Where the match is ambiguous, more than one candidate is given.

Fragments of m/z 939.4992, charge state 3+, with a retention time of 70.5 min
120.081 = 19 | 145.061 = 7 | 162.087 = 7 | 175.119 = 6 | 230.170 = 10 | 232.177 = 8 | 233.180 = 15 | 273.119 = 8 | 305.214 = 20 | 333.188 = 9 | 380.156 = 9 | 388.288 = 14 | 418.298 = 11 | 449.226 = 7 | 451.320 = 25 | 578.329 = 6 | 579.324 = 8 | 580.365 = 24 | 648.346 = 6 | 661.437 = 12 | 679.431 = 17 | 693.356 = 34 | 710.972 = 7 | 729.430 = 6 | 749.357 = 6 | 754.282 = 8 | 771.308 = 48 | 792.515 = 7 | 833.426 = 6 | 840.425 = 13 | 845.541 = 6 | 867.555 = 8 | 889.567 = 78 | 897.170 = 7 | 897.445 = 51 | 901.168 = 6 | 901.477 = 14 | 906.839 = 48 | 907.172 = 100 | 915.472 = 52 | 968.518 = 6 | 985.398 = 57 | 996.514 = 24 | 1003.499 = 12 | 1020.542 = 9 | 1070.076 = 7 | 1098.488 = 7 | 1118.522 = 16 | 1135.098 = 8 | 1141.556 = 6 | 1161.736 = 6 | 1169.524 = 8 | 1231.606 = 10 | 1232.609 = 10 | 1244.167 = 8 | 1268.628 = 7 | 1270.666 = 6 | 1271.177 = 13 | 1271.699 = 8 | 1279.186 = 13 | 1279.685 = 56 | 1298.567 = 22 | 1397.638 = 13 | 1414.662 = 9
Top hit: [Acetyl]-S[Phospho]REMQDVDLAEVK[TMTpro]PLVEK[TMTpro] (very high, 99%)
Mods: acetylation on the N-terminus, phosphorylation on S1, a TMTpro tag on K13 and a TMTpro tag on K18
Elemental formula: C107[13C]14H205N26[15N]4O41PS
Theoretical neutral mass: 2815.4688 Da
Matched intensity: 52%
Cleavages seen: 8 of 17
From protein: Protein NDRG1 (NDRG1, Q92597)
Location: 2-19
Fragment annotation:
305.21 → intact tag
451.32 → y_1
580.37 → y_2
661.44 → y_6^2
679.43 → y_3
710.97 → y_7^2
771.31 → b_6-H3PO4
792.52 → y_4
867.56 → y_10^2
889.57 → y_5
906.84 → p-H3PO4^3
907.17 → p-H3PO4^3 M+1
915.47 → b_13-H3PO4^2
985.40 → b_8-H3PO4
1020.54 → b_15-H3PO4^2
1070.08 → b_16-H3PO4^2
1098.49 → b_9-H3PO4
1169.52 → b_10-H3PO4
1298.57 → b_11-H3PO4
1397.64 → b_12-H3PO4

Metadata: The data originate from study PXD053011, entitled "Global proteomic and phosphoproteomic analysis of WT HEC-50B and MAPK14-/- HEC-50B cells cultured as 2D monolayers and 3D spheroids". The sample was obtained from Homo sapiens. Sample conditions: strain: HEC-50B; material: cells; time: 12 days culture; extract: phosphopeptides (Fe-NTA enrichment); mixed conditions: wild type and MAPK14 knockout, 2D monolayer and 3D spheroid; fraction: 3. Protein digestion was performed with trypsin. The mass spectrometer used was Orbitrap Exploris 480, with HCD as the fragmentation method.